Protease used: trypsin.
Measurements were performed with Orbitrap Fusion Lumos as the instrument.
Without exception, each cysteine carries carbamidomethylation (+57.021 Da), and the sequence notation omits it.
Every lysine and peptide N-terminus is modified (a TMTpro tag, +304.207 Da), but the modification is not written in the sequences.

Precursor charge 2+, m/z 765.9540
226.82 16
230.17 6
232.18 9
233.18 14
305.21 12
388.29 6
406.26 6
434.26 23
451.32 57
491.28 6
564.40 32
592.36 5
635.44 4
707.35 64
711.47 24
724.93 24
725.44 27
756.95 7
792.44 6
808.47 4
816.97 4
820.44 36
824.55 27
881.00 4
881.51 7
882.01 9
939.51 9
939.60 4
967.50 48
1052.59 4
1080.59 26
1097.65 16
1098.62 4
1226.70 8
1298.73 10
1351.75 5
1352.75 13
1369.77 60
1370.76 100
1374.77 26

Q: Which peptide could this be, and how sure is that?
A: EGTDLFLK
Confidence: 0.99
Other candidates: none

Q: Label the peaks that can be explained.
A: 451.32 = y1, 564.40 = y2, 711.47 = y3, 824.55 = y4, 1097.65 = y7, 434.26 = b1, 491.28 = b2, 707.35 = b4, 820.44 = b5, 967.50 = b6, 1080.59 = b7, 406.26 = a1, 792.44 = a5, 939.51 = a6, 1052.59 = a7, 756.95 = precursor-H2O²⁺, 305.21 = whole tag

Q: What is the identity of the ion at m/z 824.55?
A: Peak m/z 824.55 -> y4: the last 4 residues (LFLK), charge 1+.

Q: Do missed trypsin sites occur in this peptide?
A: It has none.

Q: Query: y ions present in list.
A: y1, y2, y3, y4 and y7.